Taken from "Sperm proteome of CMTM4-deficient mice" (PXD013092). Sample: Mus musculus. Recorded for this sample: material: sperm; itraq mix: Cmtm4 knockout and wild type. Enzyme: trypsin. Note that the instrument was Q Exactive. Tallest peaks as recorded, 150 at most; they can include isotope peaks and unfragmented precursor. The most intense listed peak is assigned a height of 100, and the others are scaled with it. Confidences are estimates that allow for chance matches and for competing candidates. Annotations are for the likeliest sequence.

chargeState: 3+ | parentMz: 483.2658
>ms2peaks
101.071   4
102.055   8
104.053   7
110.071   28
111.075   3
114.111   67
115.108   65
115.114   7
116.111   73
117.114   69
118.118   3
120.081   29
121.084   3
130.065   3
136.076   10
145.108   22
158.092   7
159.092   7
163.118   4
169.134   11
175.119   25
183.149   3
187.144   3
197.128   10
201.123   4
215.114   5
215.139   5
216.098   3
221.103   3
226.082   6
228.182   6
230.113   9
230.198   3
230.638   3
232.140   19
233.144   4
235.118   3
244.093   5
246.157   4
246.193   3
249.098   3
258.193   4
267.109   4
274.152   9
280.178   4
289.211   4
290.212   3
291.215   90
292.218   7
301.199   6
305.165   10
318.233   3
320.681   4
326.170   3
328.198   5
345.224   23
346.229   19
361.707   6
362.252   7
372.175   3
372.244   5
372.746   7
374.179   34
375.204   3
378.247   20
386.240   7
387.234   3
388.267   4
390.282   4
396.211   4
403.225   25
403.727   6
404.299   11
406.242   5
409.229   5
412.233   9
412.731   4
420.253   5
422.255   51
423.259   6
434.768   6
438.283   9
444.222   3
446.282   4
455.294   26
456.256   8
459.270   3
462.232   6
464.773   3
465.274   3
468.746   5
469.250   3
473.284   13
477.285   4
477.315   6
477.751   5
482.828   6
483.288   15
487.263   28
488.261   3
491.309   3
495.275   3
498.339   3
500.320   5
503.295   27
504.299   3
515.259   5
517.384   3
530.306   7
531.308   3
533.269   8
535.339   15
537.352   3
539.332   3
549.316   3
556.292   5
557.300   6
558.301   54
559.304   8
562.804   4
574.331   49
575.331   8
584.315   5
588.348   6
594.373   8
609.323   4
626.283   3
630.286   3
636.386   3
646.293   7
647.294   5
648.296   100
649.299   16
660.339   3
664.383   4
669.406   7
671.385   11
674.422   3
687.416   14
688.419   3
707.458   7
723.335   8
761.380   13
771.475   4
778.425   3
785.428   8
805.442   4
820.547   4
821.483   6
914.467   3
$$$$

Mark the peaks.
101.071,immonium Q
102.055,immonium E
114.111,reporter ion
115.108,reporter ion
115.114,reporter ion
116.111,reporter ion
117.114,reporter ion
118.118,reporter ion M+1
145.108,whole tag
158.092,y1-NH3
175.119,y1
215.114,y2-NH3
232.140,y2
233.144,y2 M+1
246.157,a1
274.152,b1
328.198,y3-NH3
345.224,y3
375.204,b2
444.222,b3-H2O
456.256,y4-NH3
462.232,b3
473.284,y4
515.259,b4-H2O
533.269,b4
557.300,y5-NH3
574.331,y5
575.331,y5 M+1
630.286,b5-H2O
648.296,b5
649.299,b5 M+1
669.406,y6-H2O
687.416,y6
688.419,y6 M+1
761.380,b6

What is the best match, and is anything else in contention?
1. (+144.10)-ETSADILTQIGR (almost certain)

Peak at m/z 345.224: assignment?
m/z 345.224: y3, the last 3 residues (IGR), charge 1+.

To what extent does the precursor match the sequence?
Taking 483.2673 as the calculated m/z, the error equals -3.1 ppm.